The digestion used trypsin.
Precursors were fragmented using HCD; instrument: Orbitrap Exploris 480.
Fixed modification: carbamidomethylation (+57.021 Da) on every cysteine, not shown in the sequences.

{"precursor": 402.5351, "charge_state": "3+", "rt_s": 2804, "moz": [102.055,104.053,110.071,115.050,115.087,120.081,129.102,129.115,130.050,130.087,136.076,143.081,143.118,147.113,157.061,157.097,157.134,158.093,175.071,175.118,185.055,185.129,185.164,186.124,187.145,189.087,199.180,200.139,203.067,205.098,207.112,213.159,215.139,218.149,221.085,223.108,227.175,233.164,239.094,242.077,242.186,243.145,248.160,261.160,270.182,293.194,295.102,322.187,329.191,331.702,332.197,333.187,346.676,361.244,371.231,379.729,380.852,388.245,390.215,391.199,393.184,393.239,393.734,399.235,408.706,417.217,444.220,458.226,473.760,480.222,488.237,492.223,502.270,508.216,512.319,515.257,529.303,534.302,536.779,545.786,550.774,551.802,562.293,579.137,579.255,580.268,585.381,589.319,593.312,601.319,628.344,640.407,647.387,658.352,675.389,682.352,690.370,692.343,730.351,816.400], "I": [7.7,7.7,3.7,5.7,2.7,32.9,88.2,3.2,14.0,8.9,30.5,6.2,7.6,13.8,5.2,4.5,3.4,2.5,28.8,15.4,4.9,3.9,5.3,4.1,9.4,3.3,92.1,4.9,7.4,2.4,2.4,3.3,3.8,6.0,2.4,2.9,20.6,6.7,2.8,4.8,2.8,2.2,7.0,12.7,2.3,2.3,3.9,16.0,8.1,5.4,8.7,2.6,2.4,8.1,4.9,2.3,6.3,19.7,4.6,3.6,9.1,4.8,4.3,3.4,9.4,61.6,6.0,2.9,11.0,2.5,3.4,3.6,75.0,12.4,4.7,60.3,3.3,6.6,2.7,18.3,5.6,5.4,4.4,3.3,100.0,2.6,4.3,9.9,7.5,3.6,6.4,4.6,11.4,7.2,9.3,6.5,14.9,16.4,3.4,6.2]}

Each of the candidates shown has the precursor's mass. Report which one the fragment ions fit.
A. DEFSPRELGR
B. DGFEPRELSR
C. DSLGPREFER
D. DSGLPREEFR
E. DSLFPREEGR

Final answer: D, DSGLPREEFR.

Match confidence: high, 99%
Peaks accounted for: imm(E) (102.055), imm(F) (120.081), imm(R) (129.115), y1-NH3 (158.093), a2 (175.071), y1 (175.118), b2-H2O (185.055), b2 (203.067), b3-H2O (242.077), y2 (322.187), y6-NH3^2 (408.706), y6^2 (417.217), y7^2 (473.760), y8^2 (502.270), y9-H2O^2 (536.779), y9^2 (545.786), y4 (580.268), y6-NH3 (816.400)